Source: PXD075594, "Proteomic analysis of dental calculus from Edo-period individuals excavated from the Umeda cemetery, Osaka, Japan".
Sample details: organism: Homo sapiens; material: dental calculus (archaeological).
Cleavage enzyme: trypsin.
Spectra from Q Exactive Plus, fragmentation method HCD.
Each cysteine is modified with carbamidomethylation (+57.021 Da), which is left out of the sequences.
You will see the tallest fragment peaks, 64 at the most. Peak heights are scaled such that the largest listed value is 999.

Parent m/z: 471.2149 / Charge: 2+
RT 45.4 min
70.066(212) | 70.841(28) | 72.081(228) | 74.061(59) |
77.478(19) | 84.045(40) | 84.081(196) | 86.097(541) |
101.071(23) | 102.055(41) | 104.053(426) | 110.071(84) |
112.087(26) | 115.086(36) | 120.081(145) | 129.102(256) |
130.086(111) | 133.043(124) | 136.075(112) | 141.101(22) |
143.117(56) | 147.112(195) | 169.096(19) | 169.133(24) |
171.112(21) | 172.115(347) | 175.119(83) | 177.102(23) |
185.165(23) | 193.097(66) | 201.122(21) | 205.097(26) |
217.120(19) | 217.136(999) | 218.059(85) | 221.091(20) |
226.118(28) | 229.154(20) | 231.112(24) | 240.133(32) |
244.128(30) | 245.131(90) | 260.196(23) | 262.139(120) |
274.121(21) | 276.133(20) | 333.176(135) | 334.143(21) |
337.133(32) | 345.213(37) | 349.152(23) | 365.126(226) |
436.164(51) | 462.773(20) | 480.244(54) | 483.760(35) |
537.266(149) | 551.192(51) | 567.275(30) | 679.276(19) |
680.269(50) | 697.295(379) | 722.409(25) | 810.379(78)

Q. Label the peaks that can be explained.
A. {"147.112": "y1 +K", "262.139": "y2 +D", "333.176": "y3 +A", "480.244": "y4 +F", "537.266": "y5 +G", "697.295": "y6 +C", "349.152": "y6²⁺", "810.379": "y7 +I", "245.131": "b2 +MI", "129.102": "y1-H2O", "130.086": "y1-NH3", "244.128": "y2-H2O", "680.269": "y6-NH3", "217.136": "a2", "177.102": "internal GF-CO", "205.097": "internal GF", "218.059": "internal CG", "274.121": "internal IC", "276.133": "internal GFA", "365.126": "internal CGF", "436.164": "internal CGFA", "84.081": "imm K-NH3", "86.097": "imm L/I", "104.053": "imm M", "120.081": "imm F", "133.043": "imm C(cam)"}

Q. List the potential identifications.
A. MICGFADK
Conf.: very high